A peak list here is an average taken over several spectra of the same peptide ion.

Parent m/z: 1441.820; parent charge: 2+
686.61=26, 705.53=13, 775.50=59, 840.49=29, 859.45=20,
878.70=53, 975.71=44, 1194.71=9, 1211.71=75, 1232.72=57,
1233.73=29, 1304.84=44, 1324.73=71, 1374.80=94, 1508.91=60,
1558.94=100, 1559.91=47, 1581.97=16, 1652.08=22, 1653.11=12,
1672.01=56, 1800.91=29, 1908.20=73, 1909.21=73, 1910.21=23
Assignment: [iTRAQ8plex]-AQSIATVEQAAALIEELLFEK[iTRAQ8plex]
Match probability: 90%
Chemical formula: C116[13C]14H216N30[15N]2O40
Share of listed intensity explained: 84%
Bond coverage: 8 of 20
Organism: Arabidopsis thaliana
Annotated peaks: 840.49 -> y(4); 1211.71 -> y(7); 1324.73 -> y(8); 1508.91 -> y(10); 1908.20 -> y(14); 775.50 -> b(5); 975.71 -> b(7); 1232.72 -> b(9); 1374.80 -> b(11); 1558.94 -> b(13); 1672.01 -> b(14); 1800.91 -> b(15); 1194.71 -> y(7)-NH3; 686.61 -> b(4)-H2O; 859.45 -> b(6)-NH3; 1233.73 -> b(9) 13C; 1559.91 -> b(13) 13C; 1909.21 -> y(14) 13C

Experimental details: The sample comes from Arabidopsis thaliana. Frag. method: CID. Fragment tolerance: 0.5 m/z.